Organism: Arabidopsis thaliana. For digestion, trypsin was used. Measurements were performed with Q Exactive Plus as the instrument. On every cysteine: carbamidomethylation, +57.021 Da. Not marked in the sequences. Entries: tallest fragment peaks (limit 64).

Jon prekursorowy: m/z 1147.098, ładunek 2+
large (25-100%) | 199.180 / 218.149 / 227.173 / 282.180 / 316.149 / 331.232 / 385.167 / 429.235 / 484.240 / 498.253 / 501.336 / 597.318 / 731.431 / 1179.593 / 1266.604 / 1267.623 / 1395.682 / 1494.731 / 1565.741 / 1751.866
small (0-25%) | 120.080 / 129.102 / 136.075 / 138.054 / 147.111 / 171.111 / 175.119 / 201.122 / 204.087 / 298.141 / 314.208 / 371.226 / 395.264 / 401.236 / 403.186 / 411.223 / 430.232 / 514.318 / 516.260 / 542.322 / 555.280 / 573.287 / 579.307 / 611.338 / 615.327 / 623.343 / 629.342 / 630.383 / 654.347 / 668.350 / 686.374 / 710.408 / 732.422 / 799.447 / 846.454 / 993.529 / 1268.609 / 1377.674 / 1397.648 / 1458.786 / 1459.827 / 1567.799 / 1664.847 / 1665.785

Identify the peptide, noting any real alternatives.
IISDISVAVESGEFDTEGLLAK [very strong, 99%]

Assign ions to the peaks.
147.111 (y1+) | 218.149 (y2+) | 331.232 (y3+) | 501.336 (y5+) | 630.383 (y6+) | 731.431 (y7+) | 846.454 (y8+) | 993.529 (y9+) | 1179.593 (y11+) | 1266.604 (y12+) | 1395.682 (y13+) | 1494.731 (y14+) | 1565.741 (y15+) | 1664.847 (y16+) | 1751.866 (y17+) | 227.173 (b2+) | 314.208 (b3+) | 429.235 (b4+) | 542.322 (b5+) | 629.342 (b6+) | 799.447 (b8+) | 129.102 (y1-H2O+) | 201.122 (y2-NH3+) | 1377.674 (y13-H2O+) | 411.223 (b4-H2O+) | 611.338 (b6-H2O+) | 710.408 (b7-H2O+) | 199.180 (a2+) | 401.236 (a4+) | 514.318 (a5+) | 171.111 (int VA) | 298.141 (int ISD-H2O) | 316.149 (int ISD) | 371.226 (int ISVA) | 120.080 (imm F)

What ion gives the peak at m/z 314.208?
What appears at m/z 314.208 is b3+, namely the first 3 residues (IIS), charge 1+.

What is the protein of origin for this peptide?
ACT domain-containing protein ACR11 (ACR11, Q9FZ47), residues 231 to 252 (not unique: other genes encoding it, 1).

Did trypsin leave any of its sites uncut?
None present.